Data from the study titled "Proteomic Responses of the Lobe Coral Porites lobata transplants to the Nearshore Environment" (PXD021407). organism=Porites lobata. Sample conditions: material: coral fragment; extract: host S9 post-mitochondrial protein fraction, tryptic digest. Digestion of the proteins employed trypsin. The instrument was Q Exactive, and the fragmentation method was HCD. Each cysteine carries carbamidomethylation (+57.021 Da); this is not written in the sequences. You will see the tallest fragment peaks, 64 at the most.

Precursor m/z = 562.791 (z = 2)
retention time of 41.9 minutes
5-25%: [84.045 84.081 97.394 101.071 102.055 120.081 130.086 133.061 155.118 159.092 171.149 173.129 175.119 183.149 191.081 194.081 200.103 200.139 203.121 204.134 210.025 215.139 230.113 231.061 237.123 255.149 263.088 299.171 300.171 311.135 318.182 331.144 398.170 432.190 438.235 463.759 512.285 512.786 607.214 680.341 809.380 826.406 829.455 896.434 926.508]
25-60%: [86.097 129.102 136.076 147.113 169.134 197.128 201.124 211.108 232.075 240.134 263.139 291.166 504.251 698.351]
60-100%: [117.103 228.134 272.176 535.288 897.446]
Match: VQAQYPFSGK
Confidence: 99%
Formula: C52H77N13O15 | Theoretical neutral mass: 1123.5662 Da | Intensity explained: 42% | Taxon: Porites lobata | Precursor neutral mass: 1123.567 Da
Peak annotations: y1 147.113 | y2 204.134 | y3 291.166 | y4 438.235 | y5 535.288 | y6 698.351 | y7 826.406 | y8 897.446 | b2 228.134 | b3 299.171 | y1-H2O 129.102 | y1-NH3 130.086 | y6-H2O 680.341 | y7-NH3 809.380 | y9-H2O²⁺ 504.251 | b2-NH3 211.108 | a2 200.139 | Q-NH3 immonium 84.045 | K-NH3 immonium 84.081 | Q immonium 101.071 | F immonium 120.081 | Y immonium 136.076